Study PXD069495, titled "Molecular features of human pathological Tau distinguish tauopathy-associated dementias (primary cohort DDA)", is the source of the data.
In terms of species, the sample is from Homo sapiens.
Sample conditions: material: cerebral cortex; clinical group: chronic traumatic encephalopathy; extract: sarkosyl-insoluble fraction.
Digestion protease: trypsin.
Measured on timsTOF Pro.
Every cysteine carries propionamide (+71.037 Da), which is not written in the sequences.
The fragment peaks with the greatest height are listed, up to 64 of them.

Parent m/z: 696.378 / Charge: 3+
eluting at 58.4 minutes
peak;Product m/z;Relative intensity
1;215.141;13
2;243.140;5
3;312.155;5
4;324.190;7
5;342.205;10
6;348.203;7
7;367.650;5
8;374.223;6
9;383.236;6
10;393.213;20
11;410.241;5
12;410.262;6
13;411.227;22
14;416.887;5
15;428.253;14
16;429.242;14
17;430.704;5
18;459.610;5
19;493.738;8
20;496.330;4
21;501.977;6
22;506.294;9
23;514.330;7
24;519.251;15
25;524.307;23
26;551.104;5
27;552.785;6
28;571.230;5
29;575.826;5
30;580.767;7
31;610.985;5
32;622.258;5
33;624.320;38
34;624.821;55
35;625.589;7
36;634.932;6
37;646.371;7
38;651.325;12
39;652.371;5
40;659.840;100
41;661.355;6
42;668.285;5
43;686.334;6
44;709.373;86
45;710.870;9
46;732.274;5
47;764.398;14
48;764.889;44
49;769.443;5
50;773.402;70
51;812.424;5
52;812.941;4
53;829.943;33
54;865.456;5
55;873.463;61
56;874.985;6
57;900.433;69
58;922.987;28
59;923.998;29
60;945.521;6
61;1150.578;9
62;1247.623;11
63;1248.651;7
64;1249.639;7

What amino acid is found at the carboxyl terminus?
Arginine, R.

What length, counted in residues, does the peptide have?
Residue count: 18.

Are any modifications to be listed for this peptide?
None.

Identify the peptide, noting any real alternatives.
EIVSLQVAPLHPCQQPTR
How sure: 99%

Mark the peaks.
- 900.433: y7+
- 519.251: y8++
- 1150.578: y9+
- 1247.623: y10+
- 624.320: y10++
- 659.840: y11++
- 709.373: y12++
- 773.402: y13++
- 829.943: y14++
- 873.463: y15++
- 922.987: y16++
- 342.205: b3+
- 429.242: b4+
- 769.443: b7+
- 651.325: y11-NH3++
- 764.398: y13-H2O++
- 764.889: y13-NH3++
- 324.190: b3-H2O+
- 411.227: b4-H2O+
- 524.307: b5-H2O+
- 652.371: b6-H2O+
- 215.141: a2+
- 348.203: int PLH
- 428.253: int VSLQ
- 624.821: y10++ iso1

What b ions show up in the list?
b3, b4 and b7.

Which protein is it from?
F-box only protein 41 (FBXO41, Q8TF61), residues 712 to 729.

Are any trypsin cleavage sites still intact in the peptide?
No site was missed.

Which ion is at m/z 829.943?
m/z 829.943 represents y14++, namely the last 14 residues (LQVAPLHPCQQPTR), charge 2+.